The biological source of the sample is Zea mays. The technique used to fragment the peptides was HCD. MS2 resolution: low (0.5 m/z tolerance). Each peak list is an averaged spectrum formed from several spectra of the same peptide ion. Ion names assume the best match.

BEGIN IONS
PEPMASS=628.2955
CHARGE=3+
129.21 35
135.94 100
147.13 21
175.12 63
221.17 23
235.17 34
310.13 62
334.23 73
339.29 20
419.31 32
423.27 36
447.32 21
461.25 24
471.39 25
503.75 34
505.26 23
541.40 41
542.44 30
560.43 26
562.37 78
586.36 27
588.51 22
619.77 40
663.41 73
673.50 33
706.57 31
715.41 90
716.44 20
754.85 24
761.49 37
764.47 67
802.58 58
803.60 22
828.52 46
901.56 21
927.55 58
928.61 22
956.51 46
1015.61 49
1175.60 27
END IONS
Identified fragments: y1 +R (175.12), y4 +SGW (505.26), y5 +G (562.37), y6 +T (663.41), y7 +T (764.47), y8 +Y (927.55), b3 +DGH (310.13), b4 +I (423.27), b5 +Y (586.36), b6 +E (715.41), b7 +L (828.52), b8 +Q (956.51), b9(2+) +Y (560.43), b6 isotope (716.44), y8 isotope (928.61)
Proposed sequence: DGHIYELQYTTGSGWR
Confidence: 0.99
Runners-up: none close
Elemental formula: C84H119N23O27; Bond coverage: 11 of 15